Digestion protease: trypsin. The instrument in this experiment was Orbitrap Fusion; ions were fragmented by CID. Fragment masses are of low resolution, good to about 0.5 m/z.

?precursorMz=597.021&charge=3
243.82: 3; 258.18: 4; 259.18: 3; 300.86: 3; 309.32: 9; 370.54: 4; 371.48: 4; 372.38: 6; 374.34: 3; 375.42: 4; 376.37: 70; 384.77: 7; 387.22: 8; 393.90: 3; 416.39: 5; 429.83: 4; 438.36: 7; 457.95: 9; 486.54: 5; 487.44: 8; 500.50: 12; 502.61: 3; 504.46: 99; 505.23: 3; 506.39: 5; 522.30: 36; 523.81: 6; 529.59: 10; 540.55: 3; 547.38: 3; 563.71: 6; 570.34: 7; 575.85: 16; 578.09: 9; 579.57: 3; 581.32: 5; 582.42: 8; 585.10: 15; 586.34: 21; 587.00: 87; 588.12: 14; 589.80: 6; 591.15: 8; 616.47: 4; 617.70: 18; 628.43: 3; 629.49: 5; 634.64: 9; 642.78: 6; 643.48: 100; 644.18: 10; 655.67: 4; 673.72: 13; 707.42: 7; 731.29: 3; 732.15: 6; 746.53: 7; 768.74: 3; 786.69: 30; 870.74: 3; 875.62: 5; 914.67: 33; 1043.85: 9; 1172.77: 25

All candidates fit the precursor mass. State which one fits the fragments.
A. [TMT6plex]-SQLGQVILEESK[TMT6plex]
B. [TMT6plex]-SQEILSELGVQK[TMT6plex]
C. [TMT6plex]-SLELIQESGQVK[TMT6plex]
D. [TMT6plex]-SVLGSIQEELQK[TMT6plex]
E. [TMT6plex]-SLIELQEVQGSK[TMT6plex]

The answer is D. Matched b and y ions: 4 for A, 3 for B, 5 for C, 16 for D and 5 for E.

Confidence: 99%
Ion assignments: b10^2 = 643.48, y2 = 504.46, b9^2 = 587.00, y1 = 376.37, b8^2 = 522.30, b7 = 914.67, b6 = 786.69, b9 = 1172.77, b4 = 586.34, y3 = 617.70, b5 = 673.72, b3 = 529.59, b8 = 1043.85, b10-H2O^2 = 634.64, y3^2 = 309.32, b9-H2O^2 = 578.09, b7^2 = 457.95, parent-H2O^3 = 591.15, y2-NH3 = 487.44, y4 = 746.53, y5 = 875.62, b2 = 416.39, y2-H2O = 486.54, b6^2 = 393.90, y6^2 = 502.61